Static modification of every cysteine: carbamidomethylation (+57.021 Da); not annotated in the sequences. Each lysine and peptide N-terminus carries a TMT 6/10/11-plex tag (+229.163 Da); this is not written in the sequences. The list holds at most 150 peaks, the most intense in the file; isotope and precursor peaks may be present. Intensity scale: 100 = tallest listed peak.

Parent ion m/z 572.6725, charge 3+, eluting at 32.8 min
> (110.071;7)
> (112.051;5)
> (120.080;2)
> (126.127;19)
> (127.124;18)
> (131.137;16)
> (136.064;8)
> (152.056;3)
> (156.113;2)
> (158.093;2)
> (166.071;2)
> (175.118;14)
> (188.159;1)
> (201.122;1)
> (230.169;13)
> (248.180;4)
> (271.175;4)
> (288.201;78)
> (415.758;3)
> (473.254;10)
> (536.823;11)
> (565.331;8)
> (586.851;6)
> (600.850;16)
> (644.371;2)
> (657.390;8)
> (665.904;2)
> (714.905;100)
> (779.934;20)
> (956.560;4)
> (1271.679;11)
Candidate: GADKIEGAIDIR
Confidence: almost certain
PTMs: only the fixed ones | Formula: C69[13C]8H132N18[15N]2O23 | Calculated mass: 1714.9983 Da | Precursor mass error: -1.5 ppm | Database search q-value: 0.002 | Protein: 1-phosphatidylinositol 4,5-bisphosphate phosphodiesterase gamma-1 (PLCG1, P19174) | Neutral mass: 1714.996 Da | Order not shown by the fragments: G1-D3, I5-E6
Peak annotations: reporter at 126.127; reporter at 127.124; reporter at 131.137; y1-NH3+ at 158.093; y1+ at 175.118; intact tag at 230.169; y2-NH3+ at 271.175; y2+ at 288.201; b4++ at 415.758; b3+ at 473.254; b6++ at 536.823; b7++ at 565.331; b8++ at 600.850; y6+ at 644.371; b9++ at 657.390; b10++ at 714.905

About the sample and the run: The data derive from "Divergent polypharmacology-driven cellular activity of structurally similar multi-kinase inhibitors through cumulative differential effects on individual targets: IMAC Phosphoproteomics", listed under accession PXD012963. Sample source (organism): Homo sapiens. Recorded for this sample: strain: NCI-H1155; material: cells; health: lung cancer cell line; dose: 1 µM; time: 3 h; extract: IMAC phosphopeptide enrichment; tmt channels: DMSO vehicle, foretinib, cabozantinib (duplicates each). Protein cleavage by trypsin. For these measurements the instrument was Q Exactive.